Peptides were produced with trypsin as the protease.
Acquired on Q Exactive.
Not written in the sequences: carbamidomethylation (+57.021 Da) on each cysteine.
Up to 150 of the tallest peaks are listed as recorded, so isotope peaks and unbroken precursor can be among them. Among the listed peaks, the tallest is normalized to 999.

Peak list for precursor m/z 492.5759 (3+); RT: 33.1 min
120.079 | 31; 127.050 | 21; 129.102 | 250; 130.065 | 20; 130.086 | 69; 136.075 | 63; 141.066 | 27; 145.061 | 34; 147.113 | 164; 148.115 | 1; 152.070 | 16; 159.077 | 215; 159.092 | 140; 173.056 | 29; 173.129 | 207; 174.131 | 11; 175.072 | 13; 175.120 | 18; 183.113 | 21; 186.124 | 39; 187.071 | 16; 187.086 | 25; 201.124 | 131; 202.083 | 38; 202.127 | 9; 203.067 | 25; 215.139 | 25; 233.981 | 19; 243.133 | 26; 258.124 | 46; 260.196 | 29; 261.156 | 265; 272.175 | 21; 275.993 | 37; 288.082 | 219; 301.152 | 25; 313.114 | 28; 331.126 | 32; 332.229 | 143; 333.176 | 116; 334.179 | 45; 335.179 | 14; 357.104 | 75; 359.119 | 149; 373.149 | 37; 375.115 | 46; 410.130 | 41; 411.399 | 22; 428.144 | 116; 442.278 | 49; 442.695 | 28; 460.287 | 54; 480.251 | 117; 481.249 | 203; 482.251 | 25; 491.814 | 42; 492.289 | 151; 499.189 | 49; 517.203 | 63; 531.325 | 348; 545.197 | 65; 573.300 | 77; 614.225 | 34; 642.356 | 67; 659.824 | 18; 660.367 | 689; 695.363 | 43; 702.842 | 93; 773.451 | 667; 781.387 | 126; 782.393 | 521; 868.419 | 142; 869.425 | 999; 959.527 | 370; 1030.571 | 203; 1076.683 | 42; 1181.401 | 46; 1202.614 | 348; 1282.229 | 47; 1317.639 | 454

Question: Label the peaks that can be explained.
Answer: y1 +K at 147.113, y3 +GK at 332.229, y4 +Q at 460.287, y5 +A at 531.325, y6 +E at 660.367, y7 +I at 773.451, y8 +W at 959.527, y9 +A at 1030.571, y10^2+ +D at 573.300, y11 +G at 1202.614, y12 +N[Deamidated] at 1317.639, y13^2+ +S at 702.842, b2 +AS at 159.077, b4 +N[Deamidated]G at 331.126, y1-18 at 129.102, y1-17 at 130.086, y4-18 at 442.278, y6-18 at 642.356, b2-18 at 141.066, b4-18 at 313.114, b5-18 at 428.144, internal-N[Deamidated]G-28 at 145.061, internal-N[Deamidated]G at 173.056, internal-SN[Deamidated]-28 at 175.072, internal-GK at 186.124, internal-DA at 187.071, internal-SN[Deamidated] at 203.067, internal-IE-28 at 215.139, internal-IE at 243.133, internal-AW at 258.124, internal-N[Deamidated]GD at 288.082, internal-N[Deamidated]GDA at 359.119, internal-DAW at 373.149, internal-SN[Deamidated]GD at 375.115, imm. W at 159.092, y1 M+1 at 148.115

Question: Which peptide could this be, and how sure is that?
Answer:
#1 ASN[Deamidated]GDAWIEAQGKK - very strong, 98%

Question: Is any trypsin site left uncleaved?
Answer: 1, C-terminal to K13.

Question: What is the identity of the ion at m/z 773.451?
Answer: m/z 773.451 is due to y7, that is, the last 7 residues (IEAQGKK), charge 1+.

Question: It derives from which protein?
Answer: Heat shock protein 70 (PF3D7_1134000, Q8II24), residues 135 to 148.